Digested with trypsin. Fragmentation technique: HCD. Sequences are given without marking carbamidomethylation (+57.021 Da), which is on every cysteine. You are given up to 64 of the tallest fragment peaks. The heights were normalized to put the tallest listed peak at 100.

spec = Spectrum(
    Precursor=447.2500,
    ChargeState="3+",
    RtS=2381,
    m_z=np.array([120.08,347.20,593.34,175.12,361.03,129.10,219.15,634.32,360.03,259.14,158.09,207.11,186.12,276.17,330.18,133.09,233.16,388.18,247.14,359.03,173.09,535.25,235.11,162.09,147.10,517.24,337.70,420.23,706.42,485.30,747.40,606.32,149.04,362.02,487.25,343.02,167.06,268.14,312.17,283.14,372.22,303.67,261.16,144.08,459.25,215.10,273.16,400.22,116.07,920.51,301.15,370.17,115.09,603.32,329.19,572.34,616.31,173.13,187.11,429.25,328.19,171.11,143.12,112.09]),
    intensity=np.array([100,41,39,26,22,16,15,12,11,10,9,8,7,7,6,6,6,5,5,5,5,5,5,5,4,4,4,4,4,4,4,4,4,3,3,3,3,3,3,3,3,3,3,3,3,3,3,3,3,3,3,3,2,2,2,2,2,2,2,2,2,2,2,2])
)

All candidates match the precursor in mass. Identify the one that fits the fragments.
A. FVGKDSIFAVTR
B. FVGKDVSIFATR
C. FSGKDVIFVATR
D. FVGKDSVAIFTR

The peptide is FSGKDVIFVATR (C). b and y ions matched in the spectrum: 7 for A, 4 for B, 11 for C and 6 for D.

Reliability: 0.99
Matched peaks:
120.08 imm(F)
347.20 y(3)
593.34 y(5)
175.12 y(1)
219.15 FV-CO internal
634.32 b(6)
259.14 y(2)-NH3
158.09 y(1)-NH3
207.11 a(2)
186.12 GK internal
276.17 y(2)
330.18 y(3)-NH3
233.16 IF-CO internal
388.18 SGKD internal
247.14 FV internal
173.09 AT internal
535.25 b(5)
235.11 b(2)
517.24 b(5)-H2O
420.23 b(4)
706.42 y(6)
747.40 b(7)
606.32 a(6)
261.16 IF internal
215.10 DV internal
273.16 SGK internal
400.22 GKDV internal
920.51 y(8)
301.15 GKD internal
329.19 y(3)-H2O
616.31 b(6)-H2O
187.11 DV-CO internal
429.25 y(4)-NH3
328.19 DVI internal
171.11 VA internal
143.12 VA-CO internal
112.09 imm(R-NH3)